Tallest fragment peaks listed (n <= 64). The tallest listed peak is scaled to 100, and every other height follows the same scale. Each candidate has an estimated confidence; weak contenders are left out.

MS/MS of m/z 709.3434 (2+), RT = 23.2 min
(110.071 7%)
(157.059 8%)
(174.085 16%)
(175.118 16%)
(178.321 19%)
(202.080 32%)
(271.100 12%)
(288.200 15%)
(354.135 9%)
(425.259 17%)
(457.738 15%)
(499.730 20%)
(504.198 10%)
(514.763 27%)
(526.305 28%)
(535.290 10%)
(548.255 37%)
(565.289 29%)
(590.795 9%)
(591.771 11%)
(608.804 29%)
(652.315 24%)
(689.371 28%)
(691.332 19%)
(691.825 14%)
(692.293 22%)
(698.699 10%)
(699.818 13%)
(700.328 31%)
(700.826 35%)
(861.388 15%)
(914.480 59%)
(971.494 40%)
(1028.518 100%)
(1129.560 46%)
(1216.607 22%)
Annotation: 110.071 is imm. H, 174.085 is a(2), 175.118 is y(1), 202.080 is b(2), 271.100 is b(3)-H2O, 288.200 is y(2), 425.259 is y(3), 457.738 is y(7)^2, 504.198 is b(6), 514.763 is y(9)^2, 526.305 is y(4), 565.289 is y(10)^2, 608.804 is y(11)^2, 652.315 is y(12)^2, 689.371 is y(5), 700.328 is precursor-H2O^2, 700.826 is precursor-NH3^2, 914.480 is y(7), 971.494 is y(8), 1028.518 is y(9), 1129.560 is y(10), 1216.607 is y(11)
Sequence: NSSTGGPQYTHLR - confident
Residues the ladder does not order: P7-Q8

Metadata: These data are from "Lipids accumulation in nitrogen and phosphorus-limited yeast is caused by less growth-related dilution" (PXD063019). Species in the dataset: Yarrowia lipolytica and Rhodotorula toruloides. Conditions of this sample: strain: IFO0880; material: cells; method: label-free data-dependent acquisition, Orbitrap Fusion Lumos. The digest was prepared with trypsin. Precursor fragmentation: HCD.